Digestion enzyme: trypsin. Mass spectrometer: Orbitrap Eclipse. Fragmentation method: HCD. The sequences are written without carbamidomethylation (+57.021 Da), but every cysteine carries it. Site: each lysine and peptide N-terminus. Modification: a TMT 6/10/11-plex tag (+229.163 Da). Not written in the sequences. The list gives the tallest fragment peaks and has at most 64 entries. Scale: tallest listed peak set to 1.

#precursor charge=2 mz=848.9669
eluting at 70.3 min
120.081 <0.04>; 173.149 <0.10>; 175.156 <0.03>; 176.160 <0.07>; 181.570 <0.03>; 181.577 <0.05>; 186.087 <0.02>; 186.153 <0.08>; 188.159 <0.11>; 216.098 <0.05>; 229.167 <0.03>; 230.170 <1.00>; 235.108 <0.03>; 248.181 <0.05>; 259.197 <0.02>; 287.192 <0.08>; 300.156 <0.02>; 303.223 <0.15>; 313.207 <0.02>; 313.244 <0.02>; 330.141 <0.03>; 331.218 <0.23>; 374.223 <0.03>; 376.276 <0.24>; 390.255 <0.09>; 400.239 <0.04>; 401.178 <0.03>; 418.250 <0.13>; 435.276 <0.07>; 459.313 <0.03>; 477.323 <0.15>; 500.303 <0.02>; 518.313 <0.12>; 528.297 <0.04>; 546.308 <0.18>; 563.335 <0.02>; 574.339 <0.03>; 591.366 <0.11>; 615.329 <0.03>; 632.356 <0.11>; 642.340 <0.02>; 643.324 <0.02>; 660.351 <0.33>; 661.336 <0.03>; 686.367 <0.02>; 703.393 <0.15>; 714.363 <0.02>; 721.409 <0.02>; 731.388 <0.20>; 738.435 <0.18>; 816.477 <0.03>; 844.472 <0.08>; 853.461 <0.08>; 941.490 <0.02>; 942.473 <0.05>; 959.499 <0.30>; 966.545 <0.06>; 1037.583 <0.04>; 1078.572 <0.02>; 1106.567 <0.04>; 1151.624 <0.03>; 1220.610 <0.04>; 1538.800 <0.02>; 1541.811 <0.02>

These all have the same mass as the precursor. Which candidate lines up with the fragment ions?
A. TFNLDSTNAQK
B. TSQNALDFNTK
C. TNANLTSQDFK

Choice B (TSQNALDFNTK). Matched b and y ions per candidate: 2 for A, 17 for B and 4 for C.

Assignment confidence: 0.99
Peaks accounted for: {"imm(F)": 120.081, "int NA": 186.087, "int SQ": 216.098, "tag ion": 230.170, "int ALD": 300.156, "a1": 303.223, "int SQN": 330.141, "b1": 331.218, "y1": 376.276, "a2": 390.255, "b2-H2O": 400.239, "int SQNA": 401.178, "b2": 418.250, "y2-H2O": 459.313, "y2": 477.323, "a3": 518.313, "b3-H2O": 528.297, "b3": 546.308, "y3-NH3": 574.339, "y3": 591.366, "a4": 632.356, "b4-H2O": 642.340, "b4-NH3": 643.324, "b4": 660.351, "a5": 703.393, "b5-NH3": 714.363, "y4-NH3": 721.409, "b5": 731.388, "y4": 738.435, "a6": 816.477, "b6": 844.472, "y5": 853.461, "b7-H2O": 941.490, "b7-NH3": 942.473, "b7": 959.499, "y6": 966.545, "y7": 1037.583, "a8": 1078.572, "b8": 1106.567, "y8": 1151.624, "b9": 1220.610}